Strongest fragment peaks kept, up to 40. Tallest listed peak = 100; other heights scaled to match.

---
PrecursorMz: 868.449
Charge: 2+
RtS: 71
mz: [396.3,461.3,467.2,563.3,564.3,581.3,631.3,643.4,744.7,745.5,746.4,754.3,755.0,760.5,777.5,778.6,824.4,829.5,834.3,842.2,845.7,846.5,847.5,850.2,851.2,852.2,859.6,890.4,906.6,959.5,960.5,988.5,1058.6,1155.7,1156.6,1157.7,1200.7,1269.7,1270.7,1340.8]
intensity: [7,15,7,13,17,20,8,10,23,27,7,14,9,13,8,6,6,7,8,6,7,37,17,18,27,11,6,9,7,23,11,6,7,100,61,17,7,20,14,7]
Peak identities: y_11 = 1155.7; y_11 13C = 1156.6; y_8 = 846.5; y_7 = 745.5; y_14^2 = 744.7; y_9 = 959.5; b_5 = 581.3; y_12 = 1269.7; b_5-NH3 = 564.3; y_8 13C = 847.5; y_4 = 461.3; y_12 13C = 1270.7; b_5-H2O = 563.3; b_7-NH3 = 760.5; y_9 13C = 960.5; b_8 = 890.4; y_6 = 631.3; b_7 = 777.5; y_13 = 1340.8; b_3 = 396.3; y_7 13C = 746.4; y_10 = 1058.6; y_8-NH3 = 829.5; b_4 = 467.2; p-H2O^2 = 859.6
Candidate: TFFANPVLTNAVDQAK
Chance of being right: 99%
Calculated mass: 1734.8941 Da
Matched intensity: 75%
Backbone bonds with an ion: 10 of 15
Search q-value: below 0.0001

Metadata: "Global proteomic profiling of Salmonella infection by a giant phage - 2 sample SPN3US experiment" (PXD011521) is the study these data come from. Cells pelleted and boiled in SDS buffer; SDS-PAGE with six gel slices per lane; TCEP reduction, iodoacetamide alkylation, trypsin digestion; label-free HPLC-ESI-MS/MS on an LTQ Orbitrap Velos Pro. Protease for the digest: trypsin. Spectra from LTQ Orbitrap Velos. MS2 resolution: low (0.5 m/z tolerance).